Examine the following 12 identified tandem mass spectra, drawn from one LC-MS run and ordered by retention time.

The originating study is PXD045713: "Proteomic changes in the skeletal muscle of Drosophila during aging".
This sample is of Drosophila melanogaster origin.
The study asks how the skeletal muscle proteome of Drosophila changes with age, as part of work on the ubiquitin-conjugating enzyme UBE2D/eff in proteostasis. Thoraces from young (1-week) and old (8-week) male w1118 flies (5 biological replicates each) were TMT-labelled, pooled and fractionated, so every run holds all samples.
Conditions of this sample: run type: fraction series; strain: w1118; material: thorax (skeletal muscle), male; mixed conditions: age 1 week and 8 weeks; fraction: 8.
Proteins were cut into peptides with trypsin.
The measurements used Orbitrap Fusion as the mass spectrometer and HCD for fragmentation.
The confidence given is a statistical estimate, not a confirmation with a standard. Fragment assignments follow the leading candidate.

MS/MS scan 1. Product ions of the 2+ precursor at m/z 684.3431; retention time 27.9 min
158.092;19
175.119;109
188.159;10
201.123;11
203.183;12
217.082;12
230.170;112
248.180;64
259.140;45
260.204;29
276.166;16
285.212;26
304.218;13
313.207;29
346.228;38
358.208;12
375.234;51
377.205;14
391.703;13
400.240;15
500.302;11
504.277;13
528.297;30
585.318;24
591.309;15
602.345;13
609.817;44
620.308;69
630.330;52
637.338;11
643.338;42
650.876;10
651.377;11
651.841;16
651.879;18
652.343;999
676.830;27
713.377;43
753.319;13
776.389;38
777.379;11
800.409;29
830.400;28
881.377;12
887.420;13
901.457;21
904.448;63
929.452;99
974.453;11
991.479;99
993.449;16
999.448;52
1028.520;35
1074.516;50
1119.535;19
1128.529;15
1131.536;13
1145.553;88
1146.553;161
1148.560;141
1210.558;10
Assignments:
158.092 y1-NH3
175.119 y1
230.170 whole tag
259.140 y2-NH3
276.166 y2
358.208 y3-NH3
375.234 y3
377.205 b1
400.240 b2-CH4SO
504.277 y4
528.297 b3-CH4SO
585.318 b4-CH4SO
591.309 y5
652.343 prec-CH4SO++
713.377 b5-CH4SO
776.389 y7
777.379 b5
800.409 b6-CH4SO
887.420 y8-NH3
904.448 y8
929.452 b7-CH4SO
974.453 y9-NH3
991.479 y9
993.449 b7
1028.520 b8-CH4SO
1074.516 b8-H2O
Suggested sequence: (+229.16)-M(+15.99)SQGQSEVTR, 99%

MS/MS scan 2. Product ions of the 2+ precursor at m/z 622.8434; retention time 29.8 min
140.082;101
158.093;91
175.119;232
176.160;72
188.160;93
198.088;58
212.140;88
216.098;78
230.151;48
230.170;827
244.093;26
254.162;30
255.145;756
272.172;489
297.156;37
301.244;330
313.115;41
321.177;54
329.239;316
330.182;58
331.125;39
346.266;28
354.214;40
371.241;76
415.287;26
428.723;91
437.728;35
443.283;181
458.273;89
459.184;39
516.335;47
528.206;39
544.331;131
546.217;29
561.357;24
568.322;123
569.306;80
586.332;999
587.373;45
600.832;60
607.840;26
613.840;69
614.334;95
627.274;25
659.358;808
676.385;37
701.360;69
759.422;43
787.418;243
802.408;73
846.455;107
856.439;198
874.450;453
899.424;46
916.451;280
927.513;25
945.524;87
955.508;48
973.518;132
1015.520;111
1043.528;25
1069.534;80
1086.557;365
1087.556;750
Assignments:
158.093 y1-NH3
175.119 y1
198.088 NT-H2O internal
216.098 NT internal
230.170 whole tag
244.093 DQ internal
254.162 y2-H2O
255.145 y2-NH3
272.172 y2
301.244 a1
313.115 NTD-H2O internal
329.239 b1
331.125 NTD internal
354.214 y3-NH3
371.241 y3
415.287 a2
443.283 b2
458.273 y4
459.184 NTDQ internal
516.335 a3
544.331 b3
568.322 y5-H2O
569.306 y5-NH3
586.332 y5
613.840 prec-H2O++
614.334 prec-NH3++
659.358 b4
701.360 y6
759.422 a5
787.418 b5
802.408 y7
846.455 a6
856.439 b6-H2O
874.450 b6
899.424 y8-NH3
916.451 y8
945.524 a7
955.508 b7-H2O
973.518 b7
Suggested sequence: (+229.16)-VNTDQSVPR, 99%

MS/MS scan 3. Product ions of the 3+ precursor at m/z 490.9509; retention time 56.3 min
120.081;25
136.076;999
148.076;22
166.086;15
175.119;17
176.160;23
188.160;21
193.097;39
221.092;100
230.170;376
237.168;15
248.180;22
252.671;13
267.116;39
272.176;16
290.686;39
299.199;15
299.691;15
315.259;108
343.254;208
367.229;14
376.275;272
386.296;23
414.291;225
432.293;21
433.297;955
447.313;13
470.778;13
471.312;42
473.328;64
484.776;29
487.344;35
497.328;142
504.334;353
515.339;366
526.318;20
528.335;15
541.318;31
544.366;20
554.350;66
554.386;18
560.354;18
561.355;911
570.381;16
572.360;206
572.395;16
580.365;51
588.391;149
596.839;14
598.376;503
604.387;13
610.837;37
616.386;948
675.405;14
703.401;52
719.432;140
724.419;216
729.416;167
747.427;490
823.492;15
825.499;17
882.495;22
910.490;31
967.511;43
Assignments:
136.076 imm(Y)
193.097 YG-CO internal
221.092 YG internal
230.170 whole tag
252.671 y3++
315.259 a1
343.254 b1
376.275 y1
386.296 a2
414.291 b2
433.297 y2
487.344 a3
497.328 b3-H2O
504.334 y3
515.339 b3
561.355 y4
588.391 a4
598.376 b4-H2O
616.386 b4
719.432 a5
724.419 y5
729.416 b5-H2O
747.427 b5
882.495 a6
910.490 b6
967.511 b7
Suggested sequence: (+229.16)-IATTMYGAGK(+229.16), 99%

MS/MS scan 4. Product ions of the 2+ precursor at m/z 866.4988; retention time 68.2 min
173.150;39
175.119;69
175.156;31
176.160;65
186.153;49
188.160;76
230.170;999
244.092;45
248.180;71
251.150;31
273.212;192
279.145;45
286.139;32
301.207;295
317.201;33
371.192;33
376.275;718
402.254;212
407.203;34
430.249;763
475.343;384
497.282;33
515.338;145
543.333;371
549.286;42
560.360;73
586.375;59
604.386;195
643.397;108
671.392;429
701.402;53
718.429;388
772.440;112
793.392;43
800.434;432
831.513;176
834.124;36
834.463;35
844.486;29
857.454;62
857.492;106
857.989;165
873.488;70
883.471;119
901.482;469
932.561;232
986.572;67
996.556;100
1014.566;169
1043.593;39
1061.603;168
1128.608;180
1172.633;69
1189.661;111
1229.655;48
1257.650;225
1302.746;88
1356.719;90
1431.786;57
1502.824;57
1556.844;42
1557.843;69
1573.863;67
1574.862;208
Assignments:
230.170 whole tag
244.092 NE internal
273.212 a1
301.207 b1
371.192 ELQ internal
376.275 y1
402.254 a2
430.249 b2
475.343 y2
515.338 a3
543.333 b3
586.375 y3-H2O
604.386 y3
643.397 a4
671.392 b4
701.402 y4-NH3
718.429 y4
772.440 a5
800.434 b5
831.513 y5
857.492 prec-H2O++
857.989 prec-NH3++
873.488 a6
883.471 b6-H2O
901.482 b6
932.561 y6
986.572 a7
996.556 b7-H2O
1014.566 b7
1043.593 y7-H2O
1061.603 y7
1128.608 b8
1172.633 y8-NH3
1189.661 y8
1229.655 a9
1257.650 b9
1302.746 y9
1356.719 b10
1431.786 y10
Suggested sequence: (+229.16)-AELQETINEVK(+229.16), 99%

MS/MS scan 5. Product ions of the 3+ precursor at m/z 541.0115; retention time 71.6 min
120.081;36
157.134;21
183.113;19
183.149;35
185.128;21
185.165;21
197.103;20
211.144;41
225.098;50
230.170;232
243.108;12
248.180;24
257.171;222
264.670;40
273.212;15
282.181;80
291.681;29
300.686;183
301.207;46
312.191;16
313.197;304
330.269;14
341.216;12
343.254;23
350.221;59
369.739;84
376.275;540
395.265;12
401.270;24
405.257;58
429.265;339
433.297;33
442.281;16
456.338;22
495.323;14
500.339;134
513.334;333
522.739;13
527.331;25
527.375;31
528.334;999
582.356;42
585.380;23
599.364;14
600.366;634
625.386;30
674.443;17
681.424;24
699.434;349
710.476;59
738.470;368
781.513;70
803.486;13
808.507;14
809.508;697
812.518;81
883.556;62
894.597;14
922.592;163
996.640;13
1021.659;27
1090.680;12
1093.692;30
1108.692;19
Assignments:
157.134 LA-CO internal
183.149 PL-CO internal
185.128 LA internal
197.103 SH-CO internal
211.144 PL internal
225.098 SH internal
230.170 whole tag
257.171 y2++
273.212 a1
282.181 PLA internal
291.681 y3-H2O++
300.686 y3++
301.207 b1
341.216 y4-H2O++
350.221 y4++
376.275 y1
395.265 PLAI internal
401.270 a2
429.265 b2
442.281 y6++
495.323 y2-H2O
500.339 a3
513.334 y2
528.334 b3
582.356 y3-H2O
600.366 y3
625.386 b4
681.424 y4-H2O
699.434 y4
710.476 a5
738.470 b5
781.513 a6
809.508 b6
812.518 y5
883.556 y6
894.597 a7
922.592 b7
996.640 y7
1021.659 b8
1090.680 b9-H2O
1093.692 y8
1108.692 b9
Suggested sequence: (+229.16)-AQVPLAIVSHK(+229.16), 99%

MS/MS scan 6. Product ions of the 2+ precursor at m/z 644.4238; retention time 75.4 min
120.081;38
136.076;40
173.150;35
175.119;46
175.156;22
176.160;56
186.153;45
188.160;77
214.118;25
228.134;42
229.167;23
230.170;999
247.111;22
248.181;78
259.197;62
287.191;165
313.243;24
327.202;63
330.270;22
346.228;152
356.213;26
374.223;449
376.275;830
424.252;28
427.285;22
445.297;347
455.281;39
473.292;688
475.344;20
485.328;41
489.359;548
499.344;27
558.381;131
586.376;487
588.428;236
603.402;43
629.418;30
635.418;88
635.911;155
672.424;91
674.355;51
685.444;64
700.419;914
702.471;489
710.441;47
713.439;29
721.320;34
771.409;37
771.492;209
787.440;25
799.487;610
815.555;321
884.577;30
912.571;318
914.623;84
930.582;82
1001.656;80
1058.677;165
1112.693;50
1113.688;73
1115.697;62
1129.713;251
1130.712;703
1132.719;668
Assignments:
214.118 NV internal
228.134 IN internal
230.170 whole tag
259.197 a1
287.191 b1
327.202 VIN internal
346.228 a2
356.213 b2-H2O
374.223 b2
376.275 y1
445.297 a3
455.281 b3-H2O
473.292 b3
489.359 y2
558.381 a4
586.376 b4
588.428 y3
635.418 prec-H2O++
635.911 prec-NH3++
672.424 a5
685.444 y4-NH3
700.419 b5
702.471 y4
771.492 a6
799.487 b6
815.555 y5
884.577 a7
912.571 b7
914.623 y6
1001.656 y7
Suggested sequence: (+229.16)-GSVINVLK(+229.16), 99%

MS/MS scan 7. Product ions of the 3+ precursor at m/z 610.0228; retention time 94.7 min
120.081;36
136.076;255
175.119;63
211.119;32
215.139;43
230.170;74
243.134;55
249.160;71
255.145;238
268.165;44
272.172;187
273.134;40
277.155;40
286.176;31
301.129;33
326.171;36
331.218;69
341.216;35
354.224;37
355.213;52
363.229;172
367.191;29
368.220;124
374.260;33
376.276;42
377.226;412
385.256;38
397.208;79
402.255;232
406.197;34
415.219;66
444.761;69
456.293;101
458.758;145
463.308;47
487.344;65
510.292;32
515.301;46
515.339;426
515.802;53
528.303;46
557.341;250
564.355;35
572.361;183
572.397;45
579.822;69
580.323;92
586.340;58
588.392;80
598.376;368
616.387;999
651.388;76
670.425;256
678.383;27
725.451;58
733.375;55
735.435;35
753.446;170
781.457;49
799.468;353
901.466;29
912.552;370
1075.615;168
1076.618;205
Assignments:
136.076 imm(Y)
175.119 y1
215.139 LT internal
230.170 whole tag
243.134 LE internal
249.160 YL-CO internal
255.145 y2-NH3
268.165 ALT-H2O internal
272.172 y2
273.134 HY-CO internal
277.155 YL internal
286.176 ALT internal
301.129 HY internal
331.218 b1
368.220 b5-H2O++
374.260 a2
377.226 b5++
385.256 y3
402.255 b2
406.197 YLE internal
415.219 EITA internal
456.293 y4
458.758 b6++
487.344 a3
515.301 b7++
515.339 b3
515.802 b7++ isotope
557.341 y5
579.822 b8++
580.323 b8++ isotope
588.392 a4
598.376 b4-H2O
616.387 b4
670.425 y6
725.451 a5
735.435 b5-H2O
753.446 b5
781.457 y7-H2O
799.468 y7
912.552 y8
1075.615 y9
1076.618 y9 isotope
Suggested sequence: (+229.16)-TALTHYLEITAIPR, 99%
Probably co-isolated: (+229.16)-NLEM(+15.99)VSFLSTSK(+229.16) (3+, m/z 610.68): y1 376.276, y2 463.308, y3 564.355, b3 586.340, y4 651.388, b4 733.375

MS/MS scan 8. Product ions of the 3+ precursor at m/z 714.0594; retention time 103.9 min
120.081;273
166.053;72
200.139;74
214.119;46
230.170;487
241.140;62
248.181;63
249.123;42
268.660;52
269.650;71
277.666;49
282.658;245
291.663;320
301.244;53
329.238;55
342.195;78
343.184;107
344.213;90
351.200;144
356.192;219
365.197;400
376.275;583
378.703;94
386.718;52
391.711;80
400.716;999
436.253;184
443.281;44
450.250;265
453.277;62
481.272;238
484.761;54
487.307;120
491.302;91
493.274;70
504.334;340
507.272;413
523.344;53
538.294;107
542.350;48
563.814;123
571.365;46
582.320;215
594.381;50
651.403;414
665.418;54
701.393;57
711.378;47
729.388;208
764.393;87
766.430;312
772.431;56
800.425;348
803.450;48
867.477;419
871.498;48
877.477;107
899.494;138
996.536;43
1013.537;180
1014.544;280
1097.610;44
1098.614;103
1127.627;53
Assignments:
120.081 imm(F)
214.119 VN internal
230.170 whole tag
241.140 b2++
249.123 TF internal
282.658 b3-H2O++
291.663 b3++
344.213 b1
356.192 b4-H2O++
365.197 b4++
376.275 y1
391.711 b5-H2O++
400.716 b5++
450.250 b6++
453.277 a2
481.272 b2
487.307 y2-NH3
504.334 y2
507.272 b7++
563.814 b8++
582.320 b3
651.403 y3
701.393 a4
711.378 b4-H2O
729.388 b4
766.430 y4
772.431 a5
800.425 b5
867.477 y5
871.498 a6
899.494 b6
996.536 y6-H2O
1013.537 b7
1014.544 y6
1127.627 y7
Suggested sequence: (+229.16)-NHTFAVNLFTDFQK(+229.16), 99%

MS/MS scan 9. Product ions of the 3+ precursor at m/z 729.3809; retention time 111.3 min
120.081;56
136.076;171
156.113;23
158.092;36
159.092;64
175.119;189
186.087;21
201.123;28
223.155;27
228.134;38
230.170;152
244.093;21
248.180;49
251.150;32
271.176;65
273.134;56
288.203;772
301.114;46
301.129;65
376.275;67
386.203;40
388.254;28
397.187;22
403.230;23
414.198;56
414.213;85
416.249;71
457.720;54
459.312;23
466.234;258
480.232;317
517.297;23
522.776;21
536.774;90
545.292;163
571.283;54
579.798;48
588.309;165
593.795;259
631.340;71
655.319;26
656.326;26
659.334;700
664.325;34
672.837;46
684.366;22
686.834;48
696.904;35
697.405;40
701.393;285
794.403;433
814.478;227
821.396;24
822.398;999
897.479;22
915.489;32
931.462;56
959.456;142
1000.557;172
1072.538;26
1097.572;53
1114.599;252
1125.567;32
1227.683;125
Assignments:
136.076 imm(Y)
158.092 y1-NH3
159.092 imm(W)
175.119 y1
186.087 GQ internal
223.155 HL-CO internal
228.134 LN internal
230.170 whole tag
244.093 EN internal
251.150 HL internal
271.176 y2-NH3
273.134 YH-CO internal
288.203 y2
301.114 GQD internal
301.129 YH internal
386.203 y3-NH3
388.254 a1
403.230 y3
414.198 LGQD internal
414.213 YHL internal
416.249 b1
480.232 b5++
517.297 a2
536.774 b6++
545.292 b2
571.283 y5-NH3
588.309 y5
593.795 b7++
631.340 a3
659.334 b3
684.366 y6-NH3
686.834 b8++
701.393 y6
794.403 a4
814.478 y7
822.398 b4
931.462 a5
959.456 b5
1000.557 y8
1072.538 b6
1097.572 y9-NH3
1114.599 y9
1227.683 y10
Suggested sequence: (+229.16)-WENYHLNWLLGQDIR, 99%

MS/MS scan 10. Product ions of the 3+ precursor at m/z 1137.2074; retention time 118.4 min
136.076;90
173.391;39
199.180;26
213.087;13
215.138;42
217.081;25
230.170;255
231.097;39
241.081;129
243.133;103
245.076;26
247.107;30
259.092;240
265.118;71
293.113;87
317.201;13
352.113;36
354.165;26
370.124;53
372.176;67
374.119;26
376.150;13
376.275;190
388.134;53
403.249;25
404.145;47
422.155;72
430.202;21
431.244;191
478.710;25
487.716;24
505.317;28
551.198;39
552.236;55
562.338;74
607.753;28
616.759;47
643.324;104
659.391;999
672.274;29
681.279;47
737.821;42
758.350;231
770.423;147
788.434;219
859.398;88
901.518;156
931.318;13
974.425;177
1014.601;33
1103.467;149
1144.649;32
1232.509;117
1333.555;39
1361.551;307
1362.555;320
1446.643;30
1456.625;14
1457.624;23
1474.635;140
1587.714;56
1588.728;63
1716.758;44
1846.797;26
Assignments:
136.076 imm(Y)
213.087 PD internal
215.138 EI-CO internal
217.081 DT internal
230.170 whole tag
231.097 EE-CO internal
241.081 EE-H2O internal
243.133 EI internal
245.076 DE internal
259.092 EE internal
265.118 EY-CO internal
293.113 EY internal
317.201 b1
354.165 EEI-H2O internal
370.124 EEE-H2O internal
372.176 EEI internal
374.119 DEE internal
376.275 y1
388.134 EEE internal
403.249 a2
404.145 EEY-H2O internal
422.155 EEY internal
431.244 b2
505.317 y2
551.198 EEYE internal
562.338 y3
643.324 b4
659.391 y4
758.350 b5
770.423 y5-H2O
788.434 y5
859.398 b6
901.518 y6
974.425 b7
1014.601 y7
1103.467 b8
1232.509 b9
1333.555 a10
1361.551 b10
1362.555 b10 isotope
1446.643 a11
1456.625 b11-H2O
1457.624 b11-H2O isotope
1474.635 b11
1587.714 b12
1588.728 b12 isotope
1716.758 b13
Suggested sequence: (+229.16)-SNPDDTDEEEIIEEYEEEIIEPGEK(+229.16), 99%

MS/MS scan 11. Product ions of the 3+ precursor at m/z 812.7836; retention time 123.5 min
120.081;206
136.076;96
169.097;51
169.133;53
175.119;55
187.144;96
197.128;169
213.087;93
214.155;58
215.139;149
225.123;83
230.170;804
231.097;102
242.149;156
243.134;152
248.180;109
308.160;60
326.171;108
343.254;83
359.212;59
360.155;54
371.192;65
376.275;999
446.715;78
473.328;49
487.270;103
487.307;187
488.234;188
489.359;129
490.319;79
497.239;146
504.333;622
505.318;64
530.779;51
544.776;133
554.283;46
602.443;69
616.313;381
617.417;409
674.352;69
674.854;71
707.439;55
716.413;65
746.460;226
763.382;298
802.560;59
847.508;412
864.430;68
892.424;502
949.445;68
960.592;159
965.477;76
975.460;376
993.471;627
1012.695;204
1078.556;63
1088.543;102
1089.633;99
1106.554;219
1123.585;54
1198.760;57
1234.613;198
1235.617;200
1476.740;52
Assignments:
120.081 imm(F)
187.144 TL-CO internal
197.128 TL-H2O internal
213.087 ET-H2O internal
214.155 LQ-CO internal
215.139 TL internal
225.123 LE-H2O internal
230.170 whole tag
231.097 ET internal
242.149 LQ internal
243.134 LE internal
359.212 b1
371.192 QLE internal
376.275 y1
487.270 b2
487.307 y2-NH3
504.333 y2
616.313 b3
617.417 y3
746.460 y4
763.382 b4
847.508 y5
864.430 a5
892.424 b5
960.592 y6
965.477 a6
975.460 b6-H2O
993.471 b6
1078.556 a7
1088.543 b7-H2O
1089.633 y7
1106.554 b7
1234.613 b8
1235.617 b8 isotope
1476.740 b10
Suggested sequence: (+229.16)-EQEFETLQLEITELQK(+229.16), 99%

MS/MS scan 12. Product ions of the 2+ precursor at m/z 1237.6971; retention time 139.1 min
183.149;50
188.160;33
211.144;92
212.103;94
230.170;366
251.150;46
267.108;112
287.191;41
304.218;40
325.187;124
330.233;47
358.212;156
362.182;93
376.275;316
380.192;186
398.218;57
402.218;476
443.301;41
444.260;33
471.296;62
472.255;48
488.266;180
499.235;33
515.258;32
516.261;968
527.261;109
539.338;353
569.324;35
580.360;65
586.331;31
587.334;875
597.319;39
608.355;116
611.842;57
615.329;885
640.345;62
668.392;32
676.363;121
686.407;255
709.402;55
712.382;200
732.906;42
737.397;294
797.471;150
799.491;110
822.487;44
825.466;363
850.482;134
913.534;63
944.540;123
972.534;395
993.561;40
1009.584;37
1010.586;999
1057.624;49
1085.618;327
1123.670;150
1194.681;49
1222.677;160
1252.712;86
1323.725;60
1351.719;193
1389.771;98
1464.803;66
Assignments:
183.149 PI-CO internal
211.144 PI internal
212.103 PN internal
230.170 whole tag
251.150 LH internal
267.108 HE internal
287.191 b1
325.187 IPN internal
358.212 PIF internal
362.182 LHE-H2O internal
376.275 y1
380.192 LHE internal
398.218 FLH internal
402.218 b2
471.296 PIFL internal
472.255 PNLF internal
488.266 a3
499.235 b3-NH3
516.261 b3
527.261 FLHE internal
539.338 y2
587.334 a4
597.319 b4-H2O
608.355 PIFLH internal
611.842 b9++
615.329 b4
668.392 y3-H2O
676.363 b10++
686.407 y3
712.382 b5
732.906 b11++
737.397 PIFLHE internal
797.471 a6
799.491 y4
825.466 b6
913.534 y5
944.540 a7
972.534 b7
993.561 y6-NH3
1010.586 y6
1057.624 a8
1085.618 b8
1123.670 y7
1194.681 a9
1222.677 b9
1252.712 y8
1323.725 a10
1351.719 b10
1389.771 y9
1464.803 b11
Suggested sequence: (+229.16)-GDNVPIFLHEIPNLFYK(+229.16), 99%